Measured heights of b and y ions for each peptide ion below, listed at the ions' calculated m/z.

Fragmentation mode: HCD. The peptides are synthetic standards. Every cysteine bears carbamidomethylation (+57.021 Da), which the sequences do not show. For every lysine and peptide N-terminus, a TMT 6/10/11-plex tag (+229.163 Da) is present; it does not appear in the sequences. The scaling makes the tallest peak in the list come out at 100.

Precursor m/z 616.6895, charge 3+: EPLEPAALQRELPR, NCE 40
175.1190 : 35 <y1>
272.1717 : 25 <y2>
335.7034 : 3 <y5^2+>
359.2128 : 85 <b1>
385.2558 : 26 <y3>
399.7327 : 3 <y6^2+>
456.2656 : 31 <b2>
491.7932 : 4 <y8^2+>
514.2984 : 16 <y4>
527.3118 : 3 <y9^2+>
569.3496 : 47 <b3>
575.8382 : 96 <y10^2+>
640.3595 : 10 <y11^2+>
667.8851 : 8 <b10^2+>
670.3995 : 19 <y5>
696.9016 : 7 <y12^2+>
698.3922 : 100 <b4>
732.4064 : 13 <b11^2+>
745.4279 : 92 <y13^2+>
788.9484 : 6 <b12^2+>
795.4450 : 3 <b5>
798.4581 : 3 <y6>
837.4749 : 8 <b13^2+>
866.4821 : 12 <b6>
911.5421 : 2 <y7>
937.5192 : 13 <b7>
982.5792 : 3 <y8>
1050.6033 : 4 <b8>
1053.6163 : 2 <y9>
1150.6691 : 18 <y10>
1178.6619 : 1 <b9>
1279.7117 : 4 <y11>
1334.7629 : 3 <b10>
1392.7958 : 2 <y12>

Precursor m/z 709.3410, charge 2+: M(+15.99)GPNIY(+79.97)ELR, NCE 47
175.1190 : 100 <y1>
288.2030 : 77 <y2>
377.2056 : 7 <b1>
417.2456 : 8 <y3>
434.2271 : 5 <b2>
645.3228 : 10 <b4>
660.2753 : 7 <y4>
758.4068 : 3 <b5>
773.3593 : 7 <y5>
887.4023 : 4 <y6>
984.4550 : 9 <y7>
1041.4764 : 13 <y8>

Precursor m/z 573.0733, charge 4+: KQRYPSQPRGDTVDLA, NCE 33
203.1390 : 3 <y2>
591.3371 : 4 <b11^3+>
625.0197 : 5 <b12^3+>
658.0425 : 5 <b13^3+>
696.3848 : 100 <b14^3+>
734.0795 : 7 <b15^3+>

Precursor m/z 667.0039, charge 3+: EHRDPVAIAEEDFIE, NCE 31
148.0604 : 12 <y1>
261.1445 : 11 <y2>
359.2128 : 1 <b1>
482.2641 : 2 <b6^2+>
517.7827 : 4 <b7^2+>
574.3247 : 11 <b8^2+>
609.8433 : 11 <b9^2+>
674.3646 : 13 <b10^2+>
738.8859 : 7 <b11^2+>
767.3998 : 3 <b4>
796.3993 : 100 <b12^2+>
869.9335 : 40 <b13^2+>
926.4756 : 3 <b14^2+>

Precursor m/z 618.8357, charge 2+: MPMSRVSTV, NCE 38
118.0863 : 3 <y1>
219.1339 : 16 <y2>
306.1660 : 3 <y3>
361.2107 : 100 <b1>
416.7222 : 29 <b5^2+>
438.7340 : 3 <y8^2+>
458.2635 : 4 <b2>
466.2564 : 3 <b6^2+>
509.7724 : 7 <b7^2+>
560.2963 : 11 <b8^2+>
561.3355 : 4 <y5>
589.3040 : 26 <b3>
648.3675 : 5 <y6>
676.3360 : 8 <b4>
779.4080 : 3 <y7>
832.4371 : 3 <b5>
876.4608 : 78 <y8>

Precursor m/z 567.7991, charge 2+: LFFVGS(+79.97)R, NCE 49
175.1190 : 21 <y1>
343.2543 : 75 <b1>
490.3227 : 100 <b2>
637.3911 : 35 <b3>
736.4595 : 3 <b4>
793.4810 : 2 <b5>

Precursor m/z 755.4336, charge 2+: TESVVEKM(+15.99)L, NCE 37
279.1373 : 2 <y2>
331.2179 : 43 <b1>
460.2605 : 63 <b2>
547.2925 : 44 <b3>
616.3685 : 100 <b7^2+>
636.3952 : 15 <y3>
646.3609 : 66 <b4>
689.8862 : 20 <b8^2+>
745.4293 : 57 <b5>
765.4378 : 10 <y4>
864.5062 : 9 <y5>
874.4719 : 45 <b6>
963.5746 : 2 <y6>
1050.6067 : 7 <y7>
1179.6493 : 4 <y8>